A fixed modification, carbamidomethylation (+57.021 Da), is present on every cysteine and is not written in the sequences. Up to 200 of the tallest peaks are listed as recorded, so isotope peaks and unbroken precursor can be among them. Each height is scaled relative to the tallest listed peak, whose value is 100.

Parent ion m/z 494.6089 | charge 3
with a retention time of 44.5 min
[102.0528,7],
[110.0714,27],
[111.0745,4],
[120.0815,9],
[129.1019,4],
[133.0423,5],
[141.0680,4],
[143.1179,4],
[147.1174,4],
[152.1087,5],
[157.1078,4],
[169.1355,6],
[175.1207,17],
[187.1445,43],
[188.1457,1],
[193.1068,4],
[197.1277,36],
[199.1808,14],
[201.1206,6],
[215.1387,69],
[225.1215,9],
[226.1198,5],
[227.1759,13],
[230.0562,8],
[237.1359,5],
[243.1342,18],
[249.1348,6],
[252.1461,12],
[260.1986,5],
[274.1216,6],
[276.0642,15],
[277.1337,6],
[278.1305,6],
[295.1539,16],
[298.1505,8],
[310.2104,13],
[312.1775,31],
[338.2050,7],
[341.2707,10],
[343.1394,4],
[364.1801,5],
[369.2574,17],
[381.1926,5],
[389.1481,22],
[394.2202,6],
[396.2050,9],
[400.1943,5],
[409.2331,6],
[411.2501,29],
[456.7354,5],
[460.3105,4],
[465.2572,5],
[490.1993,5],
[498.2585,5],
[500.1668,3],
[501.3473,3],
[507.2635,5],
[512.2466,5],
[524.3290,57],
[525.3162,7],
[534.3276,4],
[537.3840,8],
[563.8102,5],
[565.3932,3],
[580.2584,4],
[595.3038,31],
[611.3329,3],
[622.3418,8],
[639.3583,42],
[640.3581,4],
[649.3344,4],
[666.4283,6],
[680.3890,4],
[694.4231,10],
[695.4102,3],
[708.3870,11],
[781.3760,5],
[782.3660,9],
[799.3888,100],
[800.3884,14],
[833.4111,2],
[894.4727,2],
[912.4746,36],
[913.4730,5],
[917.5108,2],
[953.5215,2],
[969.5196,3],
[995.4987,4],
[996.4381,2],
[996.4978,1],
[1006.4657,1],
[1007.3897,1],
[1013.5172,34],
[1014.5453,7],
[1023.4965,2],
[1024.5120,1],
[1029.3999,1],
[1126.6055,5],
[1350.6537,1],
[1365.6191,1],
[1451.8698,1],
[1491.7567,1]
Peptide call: ELILTLCDLVHR [firm]
Modified residues: only the fixed ones; Molecular formula: C65H112N18O19S; Calculated monoisotopic mass: 1480.8072 Da; Error: -1.6 ppm; Protein's organism: Oryctolagus cuniculus; Precursor neutral mass: 1480.805 Da; Residues the ladder does not order: E1-L2
Marked peaks:
- Imm-H, 110.0714
- Imm-H M+1, 111.0745
- Imm-C(cam), 133.0423
- y1-H2O, 157.1078
- y1, 175.1207
- int. LI-CO, 199.1808
- a2, 215.1387
- b2-H2O, 225.1215
- int. LI, 227.1759
- int. VH, 237.1359
- b2, 243.1342
- int. LC, 274.1216
- int. CD, 276.0642
- y2-NH3, 295.1539
- y2, 312.1775
- b3-H2O, 338.2050
- int. LCD, 389.1481
- y3-NH3, 394.2202
- y6++, 400.1943
- y3, 411.2501
- y7++, 456.7354
- int. TLCD, 490.1993
- y8-H2O++, 498.2585
- y8++, 507.2635
- y4, 524.3290
- y9++, 563.8102
- y10-H2O++, 611.3329
- y5-NH3, 622.3418
- y5, 639.3583
- y5 M+1, 640.3581
- y6-H2O, 781.3760
- y6-NH3, 782.3660
- y6, 799.3888
- y6 M+1, 800.3884
- y7-H2O, 894.4727
- y7, 912.4746
- y7 M+1, 913.4730
- y8-H2O, 995.4987
- y8-H2O M+1, 996.4978
- y8, 1013.5172
- y9, 1126.6055

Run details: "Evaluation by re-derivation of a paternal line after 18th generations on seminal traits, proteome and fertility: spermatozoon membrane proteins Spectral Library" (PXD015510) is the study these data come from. Source organism: Oryctolagus cuniculus cuniculus. Sample conditions: strain: paternal line R; material: spermatozoa. For digestion, trypsin was used. Tandem mass spectra were obtained on TripleTOF 5600.